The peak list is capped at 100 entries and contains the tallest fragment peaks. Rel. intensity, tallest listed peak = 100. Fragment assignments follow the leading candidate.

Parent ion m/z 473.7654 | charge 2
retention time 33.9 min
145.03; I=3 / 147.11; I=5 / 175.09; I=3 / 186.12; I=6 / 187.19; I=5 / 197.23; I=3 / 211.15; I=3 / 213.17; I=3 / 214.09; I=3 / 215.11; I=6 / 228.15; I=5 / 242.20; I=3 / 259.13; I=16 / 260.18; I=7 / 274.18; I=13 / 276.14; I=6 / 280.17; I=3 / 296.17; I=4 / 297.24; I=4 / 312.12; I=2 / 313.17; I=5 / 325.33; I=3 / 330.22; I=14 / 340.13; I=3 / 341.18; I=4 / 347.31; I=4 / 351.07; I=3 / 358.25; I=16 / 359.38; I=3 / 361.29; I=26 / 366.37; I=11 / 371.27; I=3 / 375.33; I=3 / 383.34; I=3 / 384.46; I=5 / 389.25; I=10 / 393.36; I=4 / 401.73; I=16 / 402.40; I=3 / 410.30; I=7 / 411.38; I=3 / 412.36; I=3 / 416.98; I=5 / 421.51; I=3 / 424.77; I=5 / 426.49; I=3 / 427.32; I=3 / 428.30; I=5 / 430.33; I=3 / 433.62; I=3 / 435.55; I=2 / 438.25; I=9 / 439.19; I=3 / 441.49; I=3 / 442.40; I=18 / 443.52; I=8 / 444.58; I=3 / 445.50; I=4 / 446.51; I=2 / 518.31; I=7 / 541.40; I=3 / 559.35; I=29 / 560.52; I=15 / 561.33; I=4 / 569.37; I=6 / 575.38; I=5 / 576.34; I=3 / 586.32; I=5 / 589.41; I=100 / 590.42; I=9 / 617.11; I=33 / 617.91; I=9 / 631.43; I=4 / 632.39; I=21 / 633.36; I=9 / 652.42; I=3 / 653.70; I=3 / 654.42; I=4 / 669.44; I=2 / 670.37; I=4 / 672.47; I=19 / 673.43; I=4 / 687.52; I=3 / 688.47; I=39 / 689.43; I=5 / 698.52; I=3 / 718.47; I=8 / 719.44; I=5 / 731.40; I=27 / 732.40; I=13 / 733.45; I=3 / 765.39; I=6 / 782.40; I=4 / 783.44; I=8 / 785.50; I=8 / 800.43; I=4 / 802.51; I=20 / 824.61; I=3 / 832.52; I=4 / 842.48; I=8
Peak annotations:
mz,ion
147.11,y1 +K
361.29,y3 +TI
589.41,y5 +DI
688.47,y6 +V
802.51,y7 +N
401.73,y7^2
145.03,b2 +SG
259.13,b3 +N
358.25,b4 +V
586.32,b6 +DI
800.43,b8 +TI
785.50,y7-NH3
842.48,y8-NH3
341.18,b4-NH3
669.44,b7-H2O
782.40,b8-H2O
783.44,b8-NH3
330.22,a4
359.38,b4 13C
590.42,y5 13C
689.43,y6 13C
Suggested sequence: SGNVDITIK
Certainty: 0.99
Could also be: none
Mass error: +3.3 ppm; Intensity explained: 39%; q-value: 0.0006; Measured neutral mass: 945.516 Da; Stretches of unproven order: S1-G2, D5-I6, T7-I8

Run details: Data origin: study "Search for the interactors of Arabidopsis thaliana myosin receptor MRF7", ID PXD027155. The sample is from Arabidopsis thaliana. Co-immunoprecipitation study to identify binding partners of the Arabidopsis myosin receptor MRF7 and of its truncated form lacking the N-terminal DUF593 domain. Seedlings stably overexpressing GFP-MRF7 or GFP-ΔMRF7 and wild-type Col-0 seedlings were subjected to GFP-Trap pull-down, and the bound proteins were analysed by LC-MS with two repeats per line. Sample details: strain: Col-0; material: whole seedlings; genotype: overexpression of GFP-ΔMRF7 (lacking DUF593); treatment: GFP-Trap pull-down; time: 2 weeks; medium: half-strength MS agar; extract: GFP-Trap co-immunoprecipitate, in-gel trypsin digest. The proteins underwent trypsin digestion. Peptides were fragmented with CID and the spectra were recorded on LTQ Orbitrap Velos. Fragment m/z values are accurate only to about 0.5.